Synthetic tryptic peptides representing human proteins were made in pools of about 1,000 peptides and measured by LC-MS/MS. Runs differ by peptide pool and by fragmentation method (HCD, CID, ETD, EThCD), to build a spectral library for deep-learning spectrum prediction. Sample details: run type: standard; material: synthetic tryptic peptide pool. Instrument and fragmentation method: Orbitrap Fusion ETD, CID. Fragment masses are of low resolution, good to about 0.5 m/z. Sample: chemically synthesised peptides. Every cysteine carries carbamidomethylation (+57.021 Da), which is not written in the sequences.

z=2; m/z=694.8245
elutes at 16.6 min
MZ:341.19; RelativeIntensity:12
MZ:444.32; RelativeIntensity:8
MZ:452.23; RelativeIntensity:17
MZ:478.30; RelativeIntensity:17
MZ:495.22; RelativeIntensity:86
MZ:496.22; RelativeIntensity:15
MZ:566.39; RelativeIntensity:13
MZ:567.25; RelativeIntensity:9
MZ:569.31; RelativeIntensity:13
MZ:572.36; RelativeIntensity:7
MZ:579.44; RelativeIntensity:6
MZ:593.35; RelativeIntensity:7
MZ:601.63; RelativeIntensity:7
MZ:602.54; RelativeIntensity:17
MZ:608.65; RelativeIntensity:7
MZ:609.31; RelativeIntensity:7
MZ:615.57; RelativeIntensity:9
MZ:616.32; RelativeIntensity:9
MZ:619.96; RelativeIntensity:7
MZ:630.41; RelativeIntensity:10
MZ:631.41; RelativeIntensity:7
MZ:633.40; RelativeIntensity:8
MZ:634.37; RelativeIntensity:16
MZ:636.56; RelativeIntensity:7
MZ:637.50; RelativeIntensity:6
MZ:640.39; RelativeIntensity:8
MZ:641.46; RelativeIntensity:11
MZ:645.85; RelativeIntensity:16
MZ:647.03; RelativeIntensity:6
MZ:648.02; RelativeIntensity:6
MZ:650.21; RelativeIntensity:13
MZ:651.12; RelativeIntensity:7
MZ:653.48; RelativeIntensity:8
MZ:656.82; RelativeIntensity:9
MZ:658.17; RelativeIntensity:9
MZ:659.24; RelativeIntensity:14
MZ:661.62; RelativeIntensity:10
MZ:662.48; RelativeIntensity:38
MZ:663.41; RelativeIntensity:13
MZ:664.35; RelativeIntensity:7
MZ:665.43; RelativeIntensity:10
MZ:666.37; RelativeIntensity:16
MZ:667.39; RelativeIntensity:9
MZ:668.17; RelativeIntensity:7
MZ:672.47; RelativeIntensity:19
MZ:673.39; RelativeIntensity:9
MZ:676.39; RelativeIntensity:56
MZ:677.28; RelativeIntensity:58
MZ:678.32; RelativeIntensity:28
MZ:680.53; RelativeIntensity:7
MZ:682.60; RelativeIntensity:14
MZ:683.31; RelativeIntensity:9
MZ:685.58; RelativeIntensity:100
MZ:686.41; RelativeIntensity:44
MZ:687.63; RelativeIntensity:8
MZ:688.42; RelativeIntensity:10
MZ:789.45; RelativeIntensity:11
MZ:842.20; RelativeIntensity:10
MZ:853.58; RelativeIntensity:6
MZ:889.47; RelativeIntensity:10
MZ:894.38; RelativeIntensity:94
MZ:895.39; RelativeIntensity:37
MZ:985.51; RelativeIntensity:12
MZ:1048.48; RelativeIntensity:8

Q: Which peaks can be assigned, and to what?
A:
y4: 341.19
y6 +PG: 495.22
y7 +A: 566.39
y11: 985.51
b9: 894.38
b11 +PG: 1048.48
p-H2O++: 685.58
y6 isotope: 496.22
b9 isotope: 895.39

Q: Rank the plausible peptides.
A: ATCAPQHGAPGPGPA
Probability: 99%

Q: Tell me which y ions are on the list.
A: y4, y6, y7 and y11.

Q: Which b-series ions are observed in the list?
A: b9 and b11.

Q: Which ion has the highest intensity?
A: The peak at m/z 685.58 is assigned to p-H2O++, which represents the whole peptide after loss of water.